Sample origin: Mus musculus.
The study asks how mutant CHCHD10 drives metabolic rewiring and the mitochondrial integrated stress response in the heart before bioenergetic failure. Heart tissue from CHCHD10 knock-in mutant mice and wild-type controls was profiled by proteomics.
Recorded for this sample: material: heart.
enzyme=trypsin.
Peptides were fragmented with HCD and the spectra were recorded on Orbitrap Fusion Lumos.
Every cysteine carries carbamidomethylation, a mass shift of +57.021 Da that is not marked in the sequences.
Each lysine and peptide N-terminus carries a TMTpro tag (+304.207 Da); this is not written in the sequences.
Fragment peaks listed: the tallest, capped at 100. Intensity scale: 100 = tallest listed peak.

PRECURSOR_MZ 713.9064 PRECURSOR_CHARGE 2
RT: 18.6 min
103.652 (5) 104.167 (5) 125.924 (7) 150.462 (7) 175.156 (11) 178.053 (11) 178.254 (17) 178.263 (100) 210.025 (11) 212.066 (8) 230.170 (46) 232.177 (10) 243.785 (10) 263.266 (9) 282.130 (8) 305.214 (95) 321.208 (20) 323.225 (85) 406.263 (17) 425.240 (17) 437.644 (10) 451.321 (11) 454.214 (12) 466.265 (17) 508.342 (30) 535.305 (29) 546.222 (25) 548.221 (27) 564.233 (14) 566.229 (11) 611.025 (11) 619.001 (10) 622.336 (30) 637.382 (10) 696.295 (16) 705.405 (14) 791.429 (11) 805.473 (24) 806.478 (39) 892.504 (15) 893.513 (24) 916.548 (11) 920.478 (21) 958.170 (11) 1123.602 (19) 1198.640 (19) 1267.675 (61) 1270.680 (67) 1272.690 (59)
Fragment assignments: 451.321: y1, 508.342: y2, 637.382: y3, 805.473: y5, 892.504: y6, 406.263: b1, 535.305: b2, 622.336: b3, 305.214: intact tag
Sequence: TESPAEGK [confident]
Modified residues: only the fixed ones
Calculated monoisotopic mass: 1425.7961 Da
Mass error: +1.5 ppm
Explained intensity: 23%
Bond coverage: 6 of 7
Observed mass: 1425.798 Da